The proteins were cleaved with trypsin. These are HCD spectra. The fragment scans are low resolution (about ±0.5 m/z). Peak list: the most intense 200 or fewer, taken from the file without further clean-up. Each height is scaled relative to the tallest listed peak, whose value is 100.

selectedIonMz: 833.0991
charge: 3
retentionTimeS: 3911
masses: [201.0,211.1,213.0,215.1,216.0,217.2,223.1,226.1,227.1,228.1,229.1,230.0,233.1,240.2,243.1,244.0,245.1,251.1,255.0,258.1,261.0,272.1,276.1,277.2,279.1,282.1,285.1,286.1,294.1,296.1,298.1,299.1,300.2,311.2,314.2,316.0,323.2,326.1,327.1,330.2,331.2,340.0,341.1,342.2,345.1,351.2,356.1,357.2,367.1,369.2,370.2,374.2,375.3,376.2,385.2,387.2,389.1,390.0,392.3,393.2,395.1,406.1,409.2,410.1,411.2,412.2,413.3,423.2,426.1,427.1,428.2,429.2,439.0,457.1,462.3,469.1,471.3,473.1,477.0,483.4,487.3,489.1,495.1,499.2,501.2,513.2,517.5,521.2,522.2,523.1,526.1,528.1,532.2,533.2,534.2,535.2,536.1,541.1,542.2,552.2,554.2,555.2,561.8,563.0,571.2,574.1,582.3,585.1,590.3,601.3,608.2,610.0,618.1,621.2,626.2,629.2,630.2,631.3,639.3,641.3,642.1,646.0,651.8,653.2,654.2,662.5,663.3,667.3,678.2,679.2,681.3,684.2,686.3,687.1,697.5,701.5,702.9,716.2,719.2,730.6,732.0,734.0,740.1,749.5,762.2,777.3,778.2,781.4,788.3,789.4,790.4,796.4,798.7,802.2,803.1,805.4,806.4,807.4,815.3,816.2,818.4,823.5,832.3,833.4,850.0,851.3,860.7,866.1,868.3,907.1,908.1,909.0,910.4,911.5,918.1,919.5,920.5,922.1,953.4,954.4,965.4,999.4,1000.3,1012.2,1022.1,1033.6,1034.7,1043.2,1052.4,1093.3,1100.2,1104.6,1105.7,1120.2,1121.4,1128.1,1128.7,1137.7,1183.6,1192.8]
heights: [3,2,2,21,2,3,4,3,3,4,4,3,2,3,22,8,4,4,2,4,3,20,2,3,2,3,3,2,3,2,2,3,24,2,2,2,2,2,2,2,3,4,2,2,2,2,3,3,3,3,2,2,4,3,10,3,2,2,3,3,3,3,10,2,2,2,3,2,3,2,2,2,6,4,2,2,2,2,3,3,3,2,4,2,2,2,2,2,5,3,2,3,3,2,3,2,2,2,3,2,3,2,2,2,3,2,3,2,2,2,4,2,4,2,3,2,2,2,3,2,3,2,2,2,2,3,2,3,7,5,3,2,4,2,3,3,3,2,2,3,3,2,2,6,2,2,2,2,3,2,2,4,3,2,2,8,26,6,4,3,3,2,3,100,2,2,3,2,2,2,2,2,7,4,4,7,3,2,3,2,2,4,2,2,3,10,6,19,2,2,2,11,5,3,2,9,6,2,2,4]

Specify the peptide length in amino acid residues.
It contains 23 residues.

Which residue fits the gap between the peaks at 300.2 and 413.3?
The gap is 113.1, which matches leucine or isoleucine (L/I), residue mass 113.1.

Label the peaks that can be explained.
{"215.1": "a2", "243.1": "b2", "272.1": "y2", "282.1": "b3-H2O", "300.2": "b3", "385.2": "a4", "409.2": "y3", "410.1": "y3 M+1", "413.3": "b4", "522.2": "y4", "697.5": "b12++", "730.6": "y14++", "749.5": "y7", "778.2": "b7", "806.4": "y8", "807.4": "y8 M+1", "910.4": "b17++", "918.1": "y17++", "919.5": "y9", "920.5": "y9 M+1", "1033.6": "y10", "1034.7": "y10 M+1", "1043.2": "y19++", "1104.6": "y11", "1105.7": "y11 M+1", "1128.1": "y21++", "1192.8": "y22++"}

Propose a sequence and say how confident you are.
LEGISYDEMLELANLGAGVLHPR
Certainty: very high

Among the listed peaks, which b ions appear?
b2, b3, b4, b7, b12 and b17.

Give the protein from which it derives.
Aspartokinase 2 (lysC, P08495), residues 192 to 214.

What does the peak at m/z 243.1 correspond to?
The annotation at m/z 243.1 is b2, which stands for the first 2 residues (LE), charge 1+.

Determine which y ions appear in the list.
y2, y3, y4, y7, y8, y9, y10, y11, y14, y17, y19, y21 and y22.